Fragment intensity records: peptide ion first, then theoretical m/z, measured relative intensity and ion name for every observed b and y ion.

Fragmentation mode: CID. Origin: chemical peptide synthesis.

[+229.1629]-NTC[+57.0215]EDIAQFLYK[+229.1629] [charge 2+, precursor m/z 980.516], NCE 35
344.213 70 b1
376.276 210 y1
445.261 60 b2
539.339 340 y2
605.291 50 b3
652.423 220 y3
734.334 150 b4
799.492 280 y4
849.361 999 b5
927.550 190 y5
962.445 350 b6
998.587 290 y6
1033.482 230 b7
1111.671 609 y7
1161.541 250 b8
1226.698 160 y8
1308.609 210 b9
1355.741 70 y9
1421.693 260 b10
1515.771 80 y10
1584.757 170 b11
1616.819 110 y11

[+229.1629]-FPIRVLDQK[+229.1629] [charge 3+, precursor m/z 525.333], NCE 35
188.642 10 y1(2+)
372.242 140 b4(2+)
376.276 110 y1
377.239 220 b1
416.260 20 y5(2+)
421.776 30 b5(2+)
474.291 20 b2
478.318 70 b6(2+)
494.311 40 y6(2+)
504.334 809 y2
535.832 999 b7(2+)
587.375 70 b3
599.379 250 y8(2+)
599.861 240 b8(2+)
619.361 150 y3
732.445 70 y4
831.514 50 y5
842.545 10 b5
1070.656 30 b7

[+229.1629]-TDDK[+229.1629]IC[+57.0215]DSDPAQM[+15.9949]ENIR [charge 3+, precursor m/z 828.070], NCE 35
402.246 27 y3
446.245 81 b2
561.272 162 b3
754.869 999 b9(2+)
961.469 135 y14(2+)
974.472 459 y8
976.461 81 b13(2+)
1018.983 54 y15(2+)
1040.982 27 b14(2+)
1154.546 27 b16(2+)
1176.531 108 y10

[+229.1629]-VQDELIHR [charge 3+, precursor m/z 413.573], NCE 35
156.593 55 y2(2+)
175.119 166 y1
213.135 166 y3(2+)
269.677 250 y4(2+)
312.178 666 y2
329.239 139 b1
334.198 250 y5(2+)
391.711 166 y6(2+)
425.262 999 y3
455.741 28 y7(2+)
457.297 278 b2
532.801 166 b7(2+)
538.346 500 y4
572.324 555 b3
667.389 55 y5
701.367 638 b4
782.416 28 y6
814.451 250 b5
927.535 55 b6

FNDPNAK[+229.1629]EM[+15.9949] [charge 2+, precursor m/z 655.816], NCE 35
262.119 60 b2
295.096 50 y2
362.199 10 y4(2+)
377.146 170 b3
419.221 30 y5(2+)
467.747 999 y6(2+)
474.198 20 b4
508.772 80 b7(2+)
525.260 579 y7(2+)
573.293 729 b8(2+)
582.282 140 y8(2+)
588.241 250 b5
659.278 20 b6
723.391 130 y4
837.434 70 y5
934.487 420 y6
1016.536 220 b7
1049.513 180 y7
1145.579 110 b8

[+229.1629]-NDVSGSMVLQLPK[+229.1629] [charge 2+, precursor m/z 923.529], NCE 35
344.213 40 b1
376.276 180 y1
459.240 310 b2
473.328 999 y2
558.308 150 b3
586.413 190 y3
645.341 80 b4
694.413 10 y11(2+)
702.362 70 b5
714.471 150 y4
789.394 130 b6
827.555 230 y5
1019.503 330 b8
1057.664 50 y7
1132.587 280 b9
1144.696 40 y8
1201.718 80 y9
1260.646 450 b10
1288.750 170 y10
1373.730 639 b11
1387.818 160 y11
1470.782 20 b12
1502.845 40 y12

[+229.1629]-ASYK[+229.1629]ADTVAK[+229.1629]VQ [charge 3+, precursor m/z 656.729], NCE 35
301.207 20 b1
388.239 10 b2
454.784 40 b4(2+)
490.302 30 b5(2+)
547.816 999 b6(2+)
551.303 20 b3
598.340 180 b7(2+)
603.403 40 y3
647.874 60 b8(2+)
674.440 70 y4
683.393 60 b9(2+)
709.443 10 y9(2+)
773.508 30 y5
790.974 30 y10(2+)
834.490 120 y11(2+)
862.021 30 b10(2+)
874.556 290 y6
908.561 50 b4
911.556 30 b11(2+)
989.583 20 y7
1060.620 20 y8
1094.625 10 b6

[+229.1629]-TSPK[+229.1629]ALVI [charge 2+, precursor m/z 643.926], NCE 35
331.218 50 b1
418.250 50 b2
436.784 70 b4(2+)
472.302 210 b5(2+)
515.303 160 b3
528.845 819 b6(2+)
578.379 999 b7(2+)
869.602 90 y6
956.634 80 y7
1056.682 10 b6